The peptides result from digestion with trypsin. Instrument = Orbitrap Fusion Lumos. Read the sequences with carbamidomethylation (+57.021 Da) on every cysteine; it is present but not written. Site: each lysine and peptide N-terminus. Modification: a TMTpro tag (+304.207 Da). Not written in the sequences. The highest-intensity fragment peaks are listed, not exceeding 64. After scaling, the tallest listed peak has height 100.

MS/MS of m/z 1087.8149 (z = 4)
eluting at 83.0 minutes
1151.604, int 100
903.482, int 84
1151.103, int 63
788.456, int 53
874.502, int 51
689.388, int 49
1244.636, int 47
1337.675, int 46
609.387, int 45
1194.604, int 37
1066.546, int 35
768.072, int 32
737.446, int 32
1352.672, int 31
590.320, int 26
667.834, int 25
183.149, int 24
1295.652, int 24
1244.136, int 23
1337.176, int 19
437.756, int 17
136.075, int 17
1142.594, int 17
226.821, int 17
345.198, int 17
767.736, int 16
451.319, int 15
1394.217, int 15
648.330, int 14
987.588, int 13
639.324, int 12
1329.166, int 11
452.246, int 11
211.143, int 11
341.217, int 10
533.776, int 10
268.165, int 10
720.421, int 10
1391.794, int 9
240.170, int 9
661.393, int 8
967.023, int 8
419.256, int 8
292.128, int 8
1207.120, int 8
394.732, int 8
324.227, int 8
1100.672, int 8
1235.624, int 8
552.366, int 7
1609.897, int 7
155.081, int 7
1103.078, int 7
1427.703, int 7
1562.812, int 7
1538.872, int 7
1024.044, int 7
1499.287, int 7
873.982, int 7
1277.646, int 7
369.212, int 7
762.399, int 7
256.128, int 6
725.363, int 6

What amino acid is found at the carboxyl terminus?
K, lysine.

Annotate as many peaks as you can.
136.075 is imm Y, 155.081 is GP internal, 183.149 is PI-CO internal, 211.143 is PI internal, 256.128 is TGP internal, 268.165 is GPI internal, 292.128 is YQ internal, 324.227 is PII internal, 369.212 is TGPI internal, 419.256 is b1, 437.756 is y5++, 451.319 is y1, 552.366 is y2, 590.320 is b3, 609.387 is y3, 661.393 is a4, 689.388 is b4, 720.421 is y4-NH3, 737.446 is y4, 767.736 is y18+++, 768.072 is y18+++ 13C, 788.456 is b5, 873.982 is y12++, 874.502 is y5, 903.482 is b6, 987.588 is y6, 1066.546 is b7, 1100.672 is y7, 1142.594 is y18-NH3++, 1151.103 is y18++, 1151.604 is y18++ 13C, 1194.604 is b8, 1207.120 is y19-NH3++, 1235.624 is y20-NH3++, 1244.136 is y20++, 1244.636 is y20++ 13C, 1277.646 is b9-H2O, 1295.652 is b9, 1337.176 is y21++, 1337.675 is y21++ 13C, 1352.672 is b10, 1391.794 is y9, 1538.872 is y10, 1562.812 is b12, 1609.897 is y11

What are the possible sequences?
NGNVVDYQTGPIIWGEPGTNGQHAFYQLIHQGTK (confidence 99%)

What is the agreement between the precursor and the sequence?
The calculated m/z is 1087.8153, so the error is -0.4 ppm.

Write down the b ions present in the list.
b1, b3, b4, b5, b6, b7, b8, b9, b10 and b12.

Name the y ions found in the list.
y1, y2, y3, y4, y5, y6, y7, y9, y10, y11, y12, y18, y20 and y21.

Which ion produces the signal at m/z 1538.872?
m/z 1538.872, ion y10, the last 10 residues (FYQLIHQGTK), charge 1+.